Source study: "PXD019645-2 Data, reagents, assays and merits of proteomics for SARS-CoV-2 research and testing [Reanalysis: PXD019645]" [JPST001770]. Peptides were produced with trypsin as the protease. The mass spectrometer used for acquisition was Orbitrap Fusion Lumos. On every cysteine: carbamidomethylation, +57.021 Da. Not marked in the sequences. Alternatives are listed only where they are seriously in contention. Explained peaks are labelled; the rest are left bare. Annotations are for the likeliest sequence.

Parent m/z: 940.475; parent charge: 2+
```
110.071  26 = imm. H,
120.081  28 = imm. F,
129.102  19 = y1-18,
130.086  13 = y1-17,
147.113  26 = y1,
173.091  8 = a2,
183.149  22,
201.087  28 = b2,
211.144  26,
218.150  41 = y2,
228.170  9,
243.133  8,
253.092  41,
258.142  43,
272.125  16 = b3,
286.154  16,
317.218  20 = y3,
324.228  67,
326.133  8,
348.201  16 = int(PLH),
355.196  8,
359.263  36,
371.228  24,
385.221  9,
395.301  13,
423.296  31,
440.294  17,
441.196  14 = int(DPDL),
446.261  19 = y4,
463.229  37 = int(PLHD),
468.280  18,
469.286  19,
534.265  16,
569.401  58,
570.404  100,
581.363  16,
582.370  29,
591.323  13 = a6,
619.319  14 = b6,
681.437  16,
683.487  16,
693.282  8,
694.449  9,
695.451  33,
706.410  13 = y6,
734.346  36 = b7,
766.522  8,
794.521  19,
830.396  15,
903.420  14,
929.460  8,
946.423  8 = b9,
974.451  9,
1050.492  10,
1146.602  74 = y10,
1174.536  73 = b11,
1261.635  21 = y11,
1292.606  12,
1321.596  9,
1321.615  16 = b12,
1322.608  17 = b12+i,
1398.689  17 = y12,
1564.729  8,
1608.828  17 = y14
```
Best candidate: AEAPLHDPDLDFLEVAK
Probability correct: 99%
Modified residues: none
Chemical formula: C85H130N20O28
Bonds covered: 12 of 16
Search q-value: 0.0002
Observed mass: 1878.935 Da
Order not fixed by the main ion series: A1-E2, P4-L5, P8-D9, L10-D11